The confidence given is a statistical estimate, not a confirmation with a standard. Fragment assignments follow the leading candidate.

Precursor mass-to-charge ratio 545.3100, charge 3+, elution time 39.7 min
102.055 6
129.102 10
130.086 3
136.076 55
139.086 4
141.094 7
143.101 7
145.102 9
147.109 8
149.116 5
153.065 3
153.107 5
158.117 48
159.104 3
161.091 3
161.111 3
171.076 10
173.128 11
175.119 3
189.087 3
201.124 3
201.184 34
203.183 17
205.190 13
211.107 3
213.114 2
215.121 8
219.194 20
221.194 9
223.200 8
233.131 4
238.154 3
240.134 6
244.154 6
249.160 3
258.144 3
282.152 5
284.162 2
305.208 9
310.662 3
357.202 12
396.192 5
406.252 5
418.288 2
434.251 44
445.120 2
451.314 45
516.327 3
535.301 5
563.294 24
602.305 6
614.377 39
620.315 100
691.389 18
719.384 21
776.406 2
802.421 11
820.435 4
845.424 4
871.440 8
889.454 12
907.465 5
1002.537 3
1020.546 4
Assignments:
- 451.314: y1
- 614.377: y2
- 434.251: b1
- 563.294: b2
- 620.315: b3
- 719.384: b4
- 820.435: b5
- 907.465: b6
- 1020.546: b7
- 602.305: b3-18
- 802.421: b5-18
- 889.454: b6-18
- 1002.537: b7-18
- 406.252: a1
- 535.301: a2
- 691.389: a4
- 161.091: int(TS-28)
- 171.076: int(TS-18)
- 173.128: int(VT-28)
- 189.087: int(TS)
- 201.124: int(VT)
- 240.134: int(GVT-18)
- 258.144: int(GVT)
- 102.055: imm. E
- 136.076: imm. Y
- 305.208: cleaved tag
Putative IDs:
1. [iTRAQ8plex]-EEGVTSLYK[iTRAQ8plex] 0.99
Theoretical neutral mass: 1632.9184 Da
Precursor error: -6.3 ppm
Bond coverage: 8 of 8
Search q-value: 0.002
From protein: Mitochondrial carnitine/acylcarnitine carrier protein (Slc25a20, P97521)
Location: 259-267
Precursor neutral mass: 1632.908 Da

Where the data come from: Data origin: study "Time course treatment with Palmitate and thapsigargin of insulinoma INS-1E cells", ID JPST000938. Organism(s): Rattus rattus. The sample: material: INS-1E insulinoma cells; strain: INS-1E. The protease used was trypsin. MS/MS on LTQ Orbitrap Velos, fragmentation by HCD.